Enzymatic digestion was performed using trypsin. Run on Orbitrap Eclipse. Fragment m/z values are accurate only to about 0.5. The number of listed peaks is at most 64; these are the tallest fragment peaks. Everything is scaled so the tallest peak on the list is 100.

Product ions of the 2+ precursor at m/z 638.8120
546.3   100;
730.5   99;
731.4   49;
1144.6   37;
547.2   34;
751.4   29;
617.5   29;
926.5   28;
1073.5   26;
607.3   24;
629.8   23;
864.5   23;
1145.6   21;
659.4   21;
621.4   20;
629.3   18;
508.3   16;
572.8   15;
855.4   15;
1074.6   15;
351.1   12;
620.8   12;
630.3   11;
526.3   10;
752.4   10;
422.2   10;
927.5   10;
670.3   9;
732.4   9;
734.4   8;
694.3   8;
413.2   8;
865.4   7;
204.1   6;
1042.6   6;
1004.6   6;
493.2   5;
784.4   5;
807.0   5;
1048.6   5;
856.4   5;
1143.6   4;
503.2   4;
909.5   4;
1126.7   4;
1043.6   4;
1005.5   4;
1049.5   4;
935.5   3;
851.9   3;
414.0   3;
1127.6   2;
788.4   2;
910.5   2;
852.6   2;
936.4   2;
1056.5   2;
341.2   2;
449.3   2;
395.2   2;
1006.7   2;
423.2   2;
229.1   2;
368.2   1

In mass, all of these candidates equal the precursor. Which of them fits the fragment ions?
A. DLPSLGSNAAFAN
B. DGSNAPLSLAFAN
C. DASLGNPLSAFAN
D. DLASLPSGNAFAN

Choice A, DLPSLGSNAAFAN. b and y ions matched: 18 for A, 7 for B, 7 for C and 9 for D.

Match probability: 99%
Explained peaks: 204.1 (y2), 229.1 (b2), 351.1 (y3), 395.2 (b4-H2O), 413.2 (b4), 414.0 (b4 iso1), 422.2 (y4), 423.2 (y4 iso1), 493.2 (y5), 508.3 (b5-H2O), 526.3 (b5), 607.3 (y6), 629.8 (p-H2O++), 670.3 (b7), 694.3 (y7), 734.4 (y8-NH3), 751.4 (y8), 752.4 (y8 iso1), 784.4 (b8), 855.4 (b9), 856.4 (b9 iso1), 864.5 (y9), 865.4 (y9 iso1), 909.5 (b10-NH3), 910.5 (b10-NH3 iso1), 926.5 (b10), 927.5 (b10 iso1), 1048.6 (y11), 1049.5 (y11 iso1), 1056.5 (b11-NH3), 1073.5 (b11), 1074.6 (b11 iso1), 1126.7 (b12-H2O), 1143.6 (y12-H2O), 1144.6 (b12), 1145.6 (b12 iso1)